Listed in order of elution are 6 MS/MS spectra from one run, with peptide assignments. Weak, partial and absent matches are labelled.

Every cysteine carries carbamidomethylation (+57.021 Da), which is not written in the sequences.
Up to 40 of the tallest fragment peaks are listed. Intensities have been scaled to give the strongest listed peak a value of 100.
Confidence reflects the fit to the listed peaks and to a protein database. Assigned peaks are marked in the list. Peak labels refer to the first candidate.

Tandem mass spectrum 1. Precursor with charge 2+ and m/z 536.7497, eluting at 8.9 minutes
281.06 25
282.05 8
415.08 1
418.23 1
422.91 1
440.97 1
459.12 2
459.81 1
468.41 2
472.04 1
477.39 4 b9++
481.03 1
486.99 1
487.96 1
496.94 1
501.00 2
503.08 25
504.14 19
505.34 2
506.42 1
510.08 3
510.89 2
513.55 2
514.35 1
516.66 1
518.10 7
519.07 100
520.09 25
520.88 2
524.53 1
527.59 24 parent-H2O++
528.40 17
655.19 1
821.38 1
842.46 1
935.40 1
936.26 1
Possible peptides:
  ETSLHSPSNT, probability 90%

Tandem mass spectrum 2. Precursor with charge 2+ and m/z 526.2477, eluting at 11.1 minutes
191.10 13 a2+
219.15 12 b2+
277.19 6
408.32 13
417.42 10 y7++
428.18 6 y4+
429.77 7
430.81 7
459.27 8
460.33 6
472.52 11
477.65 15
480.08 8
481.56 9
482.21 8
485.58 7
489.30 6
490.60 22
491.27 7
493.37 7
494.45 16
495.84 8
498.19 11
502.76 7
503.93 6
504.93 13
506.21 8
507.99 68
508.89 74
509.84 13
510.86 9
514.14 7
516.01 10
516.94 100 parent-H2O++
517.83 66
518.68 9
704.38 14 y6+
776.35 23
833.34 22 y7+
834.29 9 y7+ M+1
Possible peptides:
  AFELM[Dioxidation]HSGK, probability 85%
  something else, probability 15%

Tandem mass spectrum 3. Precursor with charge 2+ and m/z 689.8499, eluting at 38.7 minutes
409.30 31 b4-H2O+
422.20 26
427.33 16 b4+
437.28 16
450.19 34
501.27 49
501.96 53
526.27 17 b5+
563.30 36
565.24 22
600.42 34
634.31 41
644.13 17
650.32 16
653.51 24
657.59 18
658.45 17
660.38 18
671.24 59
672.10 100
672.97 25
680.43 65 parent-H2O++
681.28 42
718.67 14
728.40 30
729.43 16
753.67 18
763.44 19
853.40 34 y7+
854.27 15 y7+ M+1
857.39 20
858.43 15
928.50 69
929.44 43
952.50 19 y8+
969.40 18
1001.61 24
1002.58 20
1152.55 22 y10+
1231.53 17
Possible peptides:
  LIEAVDNM[Dioxidation]LSNK, probability 25%
  something else, probability 75%

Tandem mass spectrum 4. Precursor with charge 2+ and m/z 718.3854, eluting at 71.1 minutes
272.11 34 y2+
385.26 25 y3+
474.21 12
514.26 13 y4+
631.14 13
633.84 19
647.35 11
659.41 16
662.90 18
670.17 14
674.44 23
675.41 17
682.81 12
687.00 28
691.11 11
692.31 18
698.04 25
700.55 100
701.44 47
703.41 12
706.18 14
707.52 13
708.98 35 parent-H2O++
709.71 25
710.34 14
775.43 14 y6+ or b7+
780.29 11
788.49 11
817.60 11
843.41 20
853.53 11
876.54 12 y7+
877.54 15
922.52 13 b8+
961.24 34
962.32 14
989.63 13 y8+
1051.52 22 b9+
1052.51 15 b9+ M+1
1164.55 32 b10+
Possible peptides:
  VAIM[Dioxidation]ITNFELPR, probability 80%
  something else, probability 20%

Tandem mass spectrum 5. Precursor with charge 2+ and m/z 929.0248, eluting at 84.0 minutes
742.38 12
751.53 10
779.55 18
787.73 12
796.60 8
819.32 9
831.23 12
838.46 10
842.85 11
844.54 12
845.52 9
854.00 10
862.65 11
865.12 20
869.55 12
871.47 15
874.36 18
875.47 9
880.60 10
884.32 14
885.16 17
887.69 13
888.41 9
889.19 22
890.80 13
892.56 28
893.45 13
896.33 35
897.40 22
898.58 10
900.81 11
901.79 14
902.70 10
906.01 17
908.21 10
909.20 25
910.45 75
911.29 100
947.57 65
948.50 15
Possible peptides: unassigned

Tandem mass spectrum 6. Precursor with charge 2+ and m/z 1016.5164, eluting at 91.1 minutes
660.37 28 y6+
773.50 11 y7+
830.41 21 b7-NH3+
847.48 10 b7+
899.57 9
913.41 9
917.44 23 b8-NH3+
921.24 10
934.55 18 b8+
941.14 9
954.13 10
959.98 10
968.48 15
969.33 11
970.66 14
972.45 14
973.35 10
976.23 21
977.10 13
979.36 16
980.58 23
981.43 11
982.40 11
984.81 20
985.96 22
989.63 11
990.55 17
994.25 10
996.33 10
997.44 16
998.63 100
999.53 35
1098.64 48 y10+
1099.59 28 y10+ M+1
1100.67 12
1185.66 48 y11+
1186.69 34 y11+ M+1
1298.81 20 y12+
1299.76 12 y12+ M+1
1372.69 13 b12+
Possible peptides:
  DM[Dioxidation]IDNLLSPDLIDGVLTR, probability 35%
  something else, probability 65%

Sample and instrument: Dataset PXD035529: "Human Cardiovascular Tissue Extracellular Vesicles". Sample conditions: organism: Homo sapiens; material: aortic valve tissue extracellular vesicles. The proteins underwent trypsin digestion. Run on Orbitrap Fusion Lumos, fragmented with CID. Low-resolution MS/MS; allow 0.5 m/z on fragment masses.